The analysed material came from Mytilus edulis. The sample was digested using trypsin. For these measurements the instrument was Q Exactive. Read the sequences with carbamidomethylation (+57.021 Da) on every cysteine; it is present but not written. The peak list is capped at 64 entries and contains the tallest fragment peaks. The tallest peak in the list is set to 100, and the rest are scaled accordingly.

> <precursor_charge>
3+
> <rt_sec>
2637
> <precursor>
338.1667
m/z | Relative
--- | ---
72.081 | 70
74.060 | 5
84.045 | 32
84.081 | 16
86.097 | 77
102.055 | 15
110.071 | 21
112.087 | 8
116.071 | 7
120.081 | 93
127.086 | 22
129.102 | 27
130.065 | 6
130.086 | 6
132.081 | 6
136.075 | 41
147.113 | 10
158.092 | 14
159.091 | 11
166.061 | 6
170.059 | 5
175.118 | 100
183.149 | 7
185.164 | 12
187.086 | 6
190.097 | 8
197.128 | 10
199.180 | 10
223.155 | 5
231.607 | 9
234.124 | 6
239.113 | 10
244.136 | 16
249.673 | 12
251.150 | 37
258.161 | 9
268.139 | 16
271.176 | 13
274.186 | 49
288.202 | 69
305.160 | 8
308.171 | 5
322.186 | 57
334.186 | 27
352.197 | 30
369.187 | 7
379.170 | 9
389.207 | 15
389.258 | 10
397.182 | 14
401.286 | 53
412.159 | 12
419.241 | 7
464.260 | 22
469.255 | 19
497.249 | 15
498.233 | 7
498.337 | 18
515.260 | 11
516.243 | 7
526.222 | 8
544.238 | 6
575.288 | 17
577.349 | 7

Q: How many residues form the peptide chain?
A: Residues: 7.

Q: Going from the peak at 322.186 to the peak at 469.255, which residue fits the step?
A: Spacing 147.069 -> phenylalanine (F), residue mass 147.068.

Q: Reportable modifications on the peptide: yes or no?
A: The answer is no.

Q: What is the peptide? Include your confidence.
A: EREEFFR (prob. 0.85)

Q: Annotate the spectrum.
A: E-H2O immonium = 84.045 | a1 = 102.055 | R-NH3 immonium = 112.087 | F immonium = 120.081 | y1-NH3 = 158.092 | y1 = 175.118 | a2 = 258.161 | b2-H2O = 268.139 | y2-NH3 = 305.160 | y2 = 322.186 | b3-H2O = 397.182 | y3 = 469.255 | a4 = 516.243 | b4-H2O = 526.222 | b4 = 544.238

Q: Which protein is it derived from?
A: ATPeV1D (MEDL_53094, A0A8S3UEZ0), residues 195 to 201.